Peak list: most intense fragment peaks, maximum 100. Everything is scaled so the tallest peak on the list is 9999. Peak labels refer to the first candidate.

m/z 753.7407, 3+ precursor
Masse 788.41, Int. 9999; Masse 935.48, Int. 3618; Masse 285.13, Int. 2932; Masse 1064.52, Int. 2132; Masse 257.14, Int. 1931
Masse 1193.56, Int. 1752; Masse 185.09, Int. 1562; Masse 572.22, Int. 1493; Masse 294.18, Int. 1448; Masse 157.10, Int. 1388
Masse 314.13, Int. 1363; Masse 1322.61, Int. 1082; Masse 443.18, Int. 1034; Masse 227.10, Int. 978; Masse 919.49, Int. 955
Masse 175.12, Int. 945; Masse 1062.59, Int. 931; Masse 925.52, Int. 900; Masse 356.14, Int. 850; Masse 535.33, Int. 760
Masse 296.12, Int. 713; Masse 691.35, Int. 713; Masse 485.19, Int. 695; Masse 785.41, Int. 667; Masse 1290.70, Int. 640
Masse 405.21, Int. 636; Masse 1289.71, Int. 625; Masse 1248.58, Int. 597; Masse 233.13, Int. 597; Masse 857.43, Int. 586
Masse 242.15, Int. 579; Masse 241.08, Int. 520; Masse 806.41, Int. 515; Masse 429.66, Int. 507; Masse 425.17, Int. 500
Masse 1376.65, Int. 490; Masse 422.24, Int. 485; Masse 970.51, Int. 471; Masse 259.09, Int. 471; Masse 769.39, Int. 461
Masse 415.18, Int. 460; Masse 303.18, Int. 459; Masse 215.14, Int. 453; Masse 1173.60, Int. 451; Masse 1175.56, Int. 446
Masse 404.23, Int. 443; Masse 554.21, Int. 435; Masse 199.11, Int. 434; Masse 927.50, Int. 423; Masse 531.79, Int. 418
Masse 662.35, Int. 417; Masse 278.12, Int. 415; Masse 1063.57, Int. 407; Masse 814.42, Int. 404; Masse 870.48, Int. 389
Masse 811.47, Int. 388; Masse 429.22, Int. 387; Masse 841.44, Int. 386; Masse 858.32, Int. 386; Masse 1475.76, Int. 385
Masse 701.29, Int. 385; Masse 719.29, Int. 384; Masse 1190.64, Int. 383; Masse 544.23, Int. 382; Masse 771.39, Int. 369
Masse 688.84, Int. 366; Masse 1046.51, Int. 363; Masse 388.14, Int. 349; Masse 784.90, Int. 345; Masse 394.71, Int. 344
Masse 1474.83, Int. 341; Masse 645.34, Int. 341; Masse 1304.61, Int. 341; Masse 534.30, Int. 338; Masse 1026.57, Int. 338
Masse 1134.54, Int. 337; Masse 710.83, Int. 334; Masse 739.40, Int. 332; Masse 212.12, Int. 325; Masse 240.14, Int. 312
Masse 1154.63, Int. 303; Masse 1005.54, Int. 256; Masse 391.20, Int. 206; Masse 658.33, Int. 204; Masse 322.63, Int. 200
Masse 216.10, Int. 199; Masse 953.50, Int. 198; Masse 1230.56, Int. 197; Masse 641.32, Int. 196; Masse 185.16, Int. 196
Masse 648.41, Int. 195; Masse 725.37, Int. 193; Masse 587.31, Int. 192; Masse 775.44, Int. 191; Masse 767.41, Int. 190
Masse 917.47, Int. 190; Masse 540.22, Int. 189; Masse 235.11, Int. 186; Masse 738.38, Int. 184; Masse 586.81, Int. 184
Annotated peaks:
m/z 294.18: y2
m/z 422.24: y3
m/z 535.33: y4
m/z 648.41: y5
m/z 811.47: y6
m/z 925.52: y7
m/z 531.79: y8 2+
m/z 1190.64: y9
m/z 1289.71: y10
m/z 285.13: b2
m/z 658.33: b5
m/z 857.43: b7
m/z 429.22: b7 2+
m/z 970.51: b8
m/z 806.41: b13 2+
m/z 919.49: b15 2+
m/z 404.23: y3-H2O
m/z 405.21: y3-NH3
m/z 1173.60: y9-NH3
m/z 587.31: y9-NH3 2+
m/z 257.14: a2
m/z 391.20: int NYI
m/z 1290.70: y10 iso1
Putative IDs:
1) HFTTK[Carbamyl]QAIVQHNYILQFK (leaning)

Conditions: Species: Dreissena polymorpha. The digest was prepared with trypsin. Analysis was carried out on Q Exactive HF.